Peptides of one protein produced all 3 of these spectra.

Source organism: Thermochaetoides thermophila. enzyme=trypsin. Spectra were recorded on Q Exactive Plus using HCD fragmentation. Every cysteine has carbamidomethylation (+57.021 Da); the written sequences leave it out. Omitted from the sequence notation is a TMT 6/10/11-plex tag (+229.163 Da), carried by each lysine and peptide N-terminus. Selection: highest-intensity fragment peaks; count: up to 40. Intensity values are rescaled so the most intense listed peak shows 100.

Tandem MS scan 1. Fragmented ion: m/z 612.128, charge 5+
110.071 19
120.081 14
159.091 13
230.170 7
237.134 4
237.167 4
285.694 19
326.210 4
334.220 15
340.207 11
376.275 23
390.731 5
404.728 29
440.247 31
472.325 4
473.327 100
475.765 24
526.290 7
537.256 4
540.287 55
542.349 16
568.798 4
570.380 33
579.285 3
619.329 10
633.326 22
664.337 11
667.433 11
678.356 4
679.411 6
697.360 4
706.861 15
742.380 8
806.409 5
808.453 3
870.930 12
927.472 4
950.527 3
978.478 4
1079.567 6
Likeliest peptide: IAQHEAAEWFAQEIHVWNPPPK
Estimated confidence: 0.99
Other candidates: -
Peak labels: [(110.07, "Imm-H"), (120.08, "Imm-F"), (159.09, "Imm-W"), (230.17, "cleaved tag"), (237.13, "int HV"), (237.17, "y2 2+"), (285.69, "y3 2+"), (334.22, "y4 2+"), (340.21, "b4 2+"), (376.28, "y1"), (404.73, "b5 2+"), (440.25, "b6 2+"), (473.33, "y2"), (475.77, "b7 2+"), (537.26, "int HVWN"), (540.29, "b8 2+"), (542.35, "b3"), (570.38, "y3"), (633.33, "b9 2+"), (664.34, "b15 3+"), (667.43, "y4"), (679.41, "b4"), (697.36, "b16 3+"), (706.86, "b10 2+"), (742.38, "b11 2+"), (806.41, "b12 2+"), (808.45, "b5"), (870.93, "b13 2+"), (927.47, "b14 2+"), (950.53, "b7"), (1079.57, "b8")]

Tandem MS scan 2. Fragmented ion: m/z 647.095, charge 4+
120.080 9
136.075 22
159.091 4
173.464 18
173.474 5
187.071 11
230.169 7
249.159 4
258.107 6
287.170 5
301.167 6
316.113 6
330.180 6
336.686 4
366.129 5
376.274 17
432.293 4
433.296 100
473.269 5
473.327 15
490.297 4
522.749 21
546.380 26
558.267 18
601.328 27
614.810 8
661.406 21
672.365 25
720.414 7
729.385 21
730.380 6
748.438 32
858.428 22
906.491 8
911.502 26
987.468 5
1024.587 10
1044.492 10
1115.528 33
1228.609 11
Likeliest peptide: GWQAGEEGALFSVLYSDIGK
Estimated confidence: 0.99
Other candidates: -
Peak labels: [(120.08, "Imm-F"), (136.08, "Imm-Y"), (159.09, "Imm-W"), (187.07, "int GE"), (230.17, "cleaved tag"), (258.11, "int AGE"), (316.11, "int GEE"), (366.13, "int YSD"), (376.27, "y1"), (433.30, "y2"), (473.27, "b2"), (546.38, "y3"), (601.33, "b3"), (661.41, "y4"), (672.37, "b4"), (729.39, "b5"), (748.44, "y5"), (858.43, "b6"), (911.50, "y6"), (987.47, "b7"), (1024.59, "y7"), (1044.49, "b8"), (1115.53, "b9"), (1228.61, "b10")]

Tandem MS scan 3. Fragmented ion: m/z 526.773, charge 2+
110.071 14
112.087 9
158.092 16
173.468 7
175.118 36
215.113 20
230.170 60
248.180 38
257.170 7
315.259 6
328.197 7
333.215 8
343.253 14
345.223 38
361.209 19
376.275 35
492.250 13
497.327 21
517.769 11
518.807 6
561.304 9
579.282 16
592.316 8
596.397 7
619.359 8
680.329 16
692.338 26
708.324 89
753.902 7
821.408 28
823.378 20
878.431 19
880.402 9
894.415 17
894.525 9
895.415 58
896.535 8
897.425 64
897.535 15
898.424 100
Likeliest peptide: MMSELGR
Estimated confidence: 0.99
Other candidates: -
Peak labels: [(112.09, "Imm-R-NH3"), (158.09, "y1-NH3"), (175.12, "y1"), (215.11, "y2-NH3"), (230.17, "cleaved tag"), (328.20, "y3-NH3"), (333.22, "a1"), (345.22, "y3"), (361.21, "b1"), (492.25, "b2"), (517.77, "precursor-H2O 2+"), (579.28, "b3"), (680.33, "a4"), (692.34, "y6"), (708.32, "b4"), (821.41, "b5"), (878.43, "b6")]

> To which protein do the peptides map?
N-acetyltransferase-like protein (CTHT_0036120, G0S7A1, Chaetomium thermophilum).

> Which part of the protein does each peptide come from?
MMSELGR (156-162), GWQAGEEGALFSVLYSDIGK (166-185), IAQHEAAEWFAQEIHVWNPPPK (338-359).

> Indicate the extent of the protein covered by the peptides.
Together they cover 49 out of 406 residues (12%).